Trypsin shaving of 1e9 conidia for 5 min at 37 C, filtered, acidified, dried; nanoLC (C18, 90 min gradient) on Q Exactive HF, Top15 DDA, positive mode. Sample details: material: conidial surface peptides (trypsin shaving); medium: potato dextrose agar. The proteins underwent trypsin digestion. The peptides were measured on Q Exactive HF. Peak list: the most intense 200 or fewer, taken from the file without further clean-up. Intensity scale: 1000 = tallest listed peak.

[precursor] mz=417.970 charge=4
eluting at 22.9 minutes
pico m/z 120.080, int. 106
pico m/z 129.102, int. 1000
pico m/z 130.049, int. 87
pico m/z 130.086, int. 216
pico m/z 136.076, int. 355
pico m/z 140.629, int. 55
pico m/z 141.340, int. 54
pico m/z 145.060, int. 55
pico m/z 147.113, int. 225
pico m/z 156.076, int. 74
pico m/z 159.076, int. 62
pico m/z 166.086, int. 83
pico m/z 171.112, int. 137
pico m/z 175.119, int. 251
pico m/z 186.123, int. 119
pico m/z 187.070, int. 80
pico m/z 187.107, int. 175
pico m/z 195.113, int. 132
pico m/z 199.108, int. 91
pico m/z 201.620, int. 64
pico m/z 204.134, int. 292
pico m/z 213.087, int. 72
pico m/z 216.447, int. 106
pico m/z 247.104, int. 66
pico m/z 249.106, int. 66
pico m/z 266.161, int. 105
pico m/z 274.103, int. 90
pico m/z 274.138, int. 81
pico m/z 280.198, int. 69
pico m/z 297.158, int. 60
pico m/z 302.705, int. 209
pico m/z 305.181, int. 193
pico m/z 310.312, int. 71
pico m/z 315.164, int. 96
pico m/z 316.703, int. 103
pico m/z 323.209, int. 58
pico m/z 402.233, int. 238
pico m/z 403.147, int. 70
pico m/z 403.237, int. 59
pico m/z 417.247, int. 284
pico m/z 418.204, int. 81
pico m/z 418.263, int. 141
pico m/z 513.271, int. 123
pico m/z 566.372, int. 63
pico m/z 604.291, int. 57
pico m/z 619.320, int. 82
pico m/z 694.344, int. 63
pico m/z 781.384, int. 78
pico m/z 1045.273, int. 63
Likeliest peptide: KSGEELHKETQPTGK
Match probability: 0.90
PTMs: none
Molecular formula: C70H117N21O26
Calculated monoisotopic mass: 1667.8479 Da
Matched intensity: 46%
Cleavages seen: 6 of 14
Measured neutral mass: 1667.851 Da
Fragment annotation:
129.102,y1-H2O+
130.086,y1-NH3+
147.113,y1+
186.123,y2-H2O+
187.107,y2-NH3+
199.108,b2-NH3+
201.620,y4++
204.134,y2+
274.103,int. SGE
305.181,y3+
402.233,y4+
403.147,int. SGEE
403.237,y4+ M+1
513.271,y9++
781.384,b7+